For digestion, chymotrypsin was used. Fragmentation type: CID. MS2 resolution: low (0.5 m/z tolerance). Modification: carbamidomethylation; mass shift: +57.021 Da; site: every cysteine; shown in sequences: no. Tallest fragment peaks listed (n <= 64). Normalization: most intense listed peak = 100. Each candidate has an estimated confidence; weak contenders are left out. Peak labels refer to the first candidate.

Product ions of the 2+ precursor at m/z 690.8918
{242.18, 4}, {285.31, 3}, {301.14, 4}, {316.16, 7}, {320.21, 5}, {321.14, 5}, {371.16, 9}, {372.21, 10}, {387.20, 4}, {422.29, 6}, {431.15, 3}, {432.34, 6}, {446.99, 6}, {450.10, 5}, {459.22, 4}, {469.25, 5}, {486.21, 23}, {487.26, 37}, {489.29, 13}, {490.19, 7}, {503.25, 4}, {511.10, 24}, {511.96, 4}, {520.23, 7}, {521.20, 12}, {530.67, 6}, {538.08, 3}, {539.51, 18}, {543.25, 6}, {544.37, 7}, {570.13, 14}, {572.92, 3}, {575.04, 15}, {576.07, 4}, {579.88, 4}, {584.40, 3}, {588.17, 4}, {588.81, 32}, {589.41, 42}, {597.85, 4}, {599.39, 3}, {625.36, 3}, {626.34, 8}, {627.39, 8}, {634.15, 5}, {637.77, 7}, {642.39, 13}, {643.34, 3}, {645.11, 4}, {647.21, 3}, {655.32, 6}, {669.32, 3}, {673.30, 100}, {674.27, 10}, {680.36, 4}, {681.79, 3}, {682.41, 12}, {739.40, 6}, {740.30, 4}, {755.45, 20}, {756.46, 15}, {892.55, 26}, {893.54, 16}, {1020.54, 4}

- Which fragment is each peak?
  489.29: y4, 626.34: y5 +H, 739.40: y6 +L, 301.14: b3 +SGR, 543.25: b5 +LE, 642.39: b6 +V, 755.45: b7 +L, 892.55: b8 +H, 1020.54: b9 +K, 511.10: b9^2, 539.51: b10^2 +G, 588.81: b11^2 +V, 625.36: b6-NH3, 643.34: b6 iso1, 893.54: b8 iso1

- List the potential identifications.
  SGRLEVLHKGVW [confident]

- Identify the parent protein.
  CD5 antigen-like (CD5L, O43866), residues 254 to 265.

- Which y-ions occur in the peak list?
  y4, y5 and y6.

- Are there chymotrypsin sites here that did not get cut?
  Count: 2. Location: after L4 and L7.

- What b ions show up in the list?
  b3, b5, b6, b7, b8, b9, b10 and b11.